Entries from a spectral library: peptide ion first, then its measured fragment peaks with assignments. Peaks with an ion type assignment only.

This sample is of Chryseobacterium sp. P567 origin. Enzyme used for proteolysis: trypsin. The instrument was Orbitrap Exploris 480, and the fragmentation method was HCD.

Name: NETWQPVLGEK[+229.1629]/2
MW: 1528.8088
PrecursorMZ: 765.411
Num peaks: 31
159.092 12 W immonium
169.133 4 int(PV-28)
197.128 4 int(PV)
216.098 4 a2
226.082 7 b2-18
227.066 3 b2-17
230.170 10 intact tag
244.093 28 b2
260.139 7 int(TW-28)
270.124 2 int(TW-18)
288.134 10 int(TW)
315.145 5 int(WQ)
327.130 20 b3-18
328.114 3 b3-17
345.141 16 b3
376.276 15 y1
416.193 3 int(TWQ)
436.277 3 y6^2
491.300 5 y7-18^2
505.318 6 y2
513.209 10 b4-18
562.340 35 y3
641.267 2 b5-18
675.424 26 y4
774.491 7 y5
853.533 2 y6-18
871.544 100 y6
981.591 4 y7-18
982.576 12 y7-17
999.602 7 y7
1185.683 3 y8
Certainty: very strong, 99%

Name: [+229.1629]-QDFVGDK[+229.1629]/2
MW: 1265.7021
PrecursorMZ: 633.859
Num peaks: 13
120.081 11 F immonium
230.170 100 intact tag
358.229 16 b1
376.275 68 y1
473.256 35 b2
548.325 19 y3
620.323 38 b3
625.346 12 precursor-17^2
647.392 27 y4
719.392 11 b4
794.461 20 y5
891.439 28 b6
909.484 18 y6
Certainty: very strong, 99%

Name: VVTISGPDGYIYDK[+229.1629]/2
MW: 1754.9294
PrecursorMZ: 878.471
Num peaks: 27
171.149 37 a2
187.144 33 int(TI-28)
199.144 54 b2
201.123 12 int(VT)
213.087 9 int(PD)
215.139 14 int(TI)
230.170 26 intact tag
270.108 13 int(GPD)
282.181 59 b3-18
284.160 6 int(TIS-18)
300.192 49 b3
302.171 11 int(TIS)
357.140 5 int(SGPD)
376.276 83 y1
395.265 10 b4-18
433.171 10 int(PDGY)
491.302 36 y2
600.311 7 y8^2
654.365 100 y3
767.449 65 y4
930.512 19 y5
987.533 47 y6
1199.614 40 y8
1256.635 40 y9
1325.657 7 y10-18
1343.667 51 y10
1456.753 5 y11
Certainty: very strong, 99%

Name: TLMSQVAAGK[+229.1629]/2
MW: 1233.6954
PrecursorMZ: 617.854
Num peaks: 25
187.144 41 a2
191.084 2 int(MS-28)
215.139 38 b2
216.098 14 int(SQ)
219.080 6 int(MS)
230.170 14 intact tag
315.166 5 int(SQV)
328.169 2 b3-18
329.128 6 int(MSQ-18)
346.179 5 b3
347.138 8 int(MSQ)
376.276 13 y1
415.201 4 b4-18
433.216 3 b4
433.297 46 y2
446.205 3 int(MSQV)
504.334 48 y3
543.259 3 b5-18
561.269 2 b5
575.371 100 y4
674.439 42 y5
785.470 5 y6-17
802.496 9 y6
889.528 19 y7
1020.569 7 y8
Certainty: very strong, 99%